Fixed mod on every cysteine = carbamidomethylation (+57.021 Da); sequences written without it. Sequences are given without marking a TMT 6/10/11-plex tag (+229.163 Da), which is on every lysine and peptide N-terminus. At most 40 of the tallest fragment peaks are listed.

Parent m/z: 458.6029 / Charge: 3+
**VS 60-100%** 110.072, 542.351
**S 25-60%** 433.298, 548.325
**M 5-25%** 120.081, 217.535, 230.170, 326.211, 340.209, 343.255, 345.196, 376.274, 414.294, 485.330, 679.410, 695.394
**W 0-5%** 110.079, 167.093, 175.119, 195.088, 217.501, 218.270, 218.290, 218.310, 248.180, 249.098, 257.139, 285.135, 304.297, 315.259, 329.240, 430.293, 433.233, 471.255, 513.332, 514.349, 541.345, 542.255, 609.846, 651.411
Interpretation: LAAGHFDGK (99%)
Formula: C57[13C]8H102N14[15N]2O16 | Calculated mass: 1372.7869 Da | Matched intensity: 85% | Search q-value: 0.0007 | Observed mass: 1372.787 Da
Peak identities: imm(H) at 110.072, imm(F) at 120.081, internal GH-CO at 167.093, internal GH at 195.088, whole tag at 230.170, internal HF-CO at 257.139, internal HF at 285.135, a1+ at 315.259, b5++ at 340.209, b1+ at 343.255, y1+ at 376.274, b2+ at 414.294, y2+ at 433.298, b7++ at 471.255, b3+ at 485.330, b4+ at 542.351, y3+ at 548.325, a5+ at 651.411, b5+ at 679.410, y4+ at 695.394

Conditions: Derived from Rattus norvegicus. Conditions of this sample: material: adenohypophysis; multiplexed conditions: negative control and GnRH (gonadorelin) treated. The proteins underwent trypsin digestion. Precursors were fragmented using HCD; instrument: Q Exactive HF.